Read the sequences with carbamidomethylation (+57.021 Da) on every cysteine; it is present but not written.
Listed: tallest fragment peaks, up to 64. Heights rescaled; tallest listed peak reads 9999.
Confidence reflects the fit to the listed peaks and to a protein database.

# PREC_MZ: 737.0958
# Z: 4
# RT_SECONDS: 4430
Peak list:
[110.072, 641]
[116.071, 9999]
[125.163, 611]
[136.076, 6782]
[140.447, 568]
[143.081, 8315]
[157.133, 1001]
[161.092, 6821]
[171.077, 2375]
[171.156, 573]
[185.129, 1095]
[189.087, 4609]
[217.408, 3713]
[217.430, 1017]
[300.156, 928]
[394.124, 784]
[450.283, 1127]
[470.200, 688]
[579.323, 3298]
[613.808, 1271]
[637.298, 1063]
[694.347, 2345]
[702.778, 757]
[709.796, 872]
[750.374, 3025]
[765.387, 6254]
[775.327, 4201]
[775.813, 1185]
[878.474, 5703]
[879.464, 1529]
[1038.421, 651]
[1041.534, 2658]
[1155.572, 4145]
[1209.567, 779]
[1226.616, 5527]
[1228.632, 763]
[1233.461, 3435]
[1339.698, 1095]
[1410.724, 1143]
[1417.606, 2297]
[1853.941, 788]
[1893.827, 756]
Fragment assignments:
450.28 y3+ +FRK
579.32 y4+ +E
694.35 y5+ +D
765.39 y6+ +A
878.47 y7+ +L
1041.53 y8+ +Y
1155.57 y9+ +N
1226.62 y10+ +A
613.81 y10++
1339.70 y11+ +L
1410.72 y12+ +A
189.09 b2+ +ST
1209.57 y10-NH3+
171.08 b2-H2O+
161.09 a2+
157.13 int LA-CO
185.13 int LA
300.16 int DLA
394.12 int DDY
110.07 H immonium
136.08 Y immonium
Putative peptide: STSGDTHLGGDDYDLALANYLADEFRK picked at isotope +1
Confidence in the match: 90%
Modifications: none | Explained intensity: 56% | Backbone bonds with an ion: 11 of 26 | Precursor neutral mass: 2944.354 Da (M+1 peak) | Order not shown by the fragments: S1-T2, S3-L15, F25-K27

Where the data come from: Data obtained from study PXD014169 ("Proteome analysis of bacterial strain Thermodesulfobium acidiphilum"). Species of origin: Thermodesulfobium acidiphilum. enzyme=trypsin. Mass spectrometer Q Exactive, fragmentation HCD.